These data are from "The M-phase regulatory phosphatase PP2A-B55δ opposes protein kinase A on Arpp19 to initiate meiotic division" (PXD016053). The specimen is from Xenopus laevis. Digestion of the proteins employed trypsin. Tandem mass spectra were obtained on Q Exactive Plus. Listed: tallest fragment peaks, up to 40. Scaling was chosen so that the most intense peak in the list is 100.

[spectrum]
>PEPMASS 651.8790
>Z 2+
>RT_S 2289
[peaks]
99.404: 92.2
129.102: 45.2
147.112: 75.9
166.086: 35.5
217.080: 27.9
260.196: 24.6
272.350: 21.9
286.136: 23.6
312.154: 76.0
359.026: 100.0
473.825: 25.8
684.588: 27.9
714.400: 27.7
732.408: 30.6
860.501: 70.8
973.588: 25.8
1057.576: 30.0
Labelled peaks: 129.102 [y1-H2O], 147.112 [y1], 217.080 [b2], 260.196 [y2], 312.154 [b3-H2O], 714.400 [y6-H2O], 732.408 [y6], 860.501 [y7], 973.588 [y8]
Best match: DTILKEETLLK (confidence 99%)
Mods: none
Elemental formula: C58H103N13O20
Theoretical neutral mass: 1301.7442 Da
Share of listed intensity explained: 53%
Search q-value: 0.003
Protein: ADP-sugar pyrophosphatase (nudt5.L, Q6IND3)
Position in protein: 16-26
Neutral mass: 1301.743 Da
Residues whose order the peaks leave open: D1-T2, E6-L9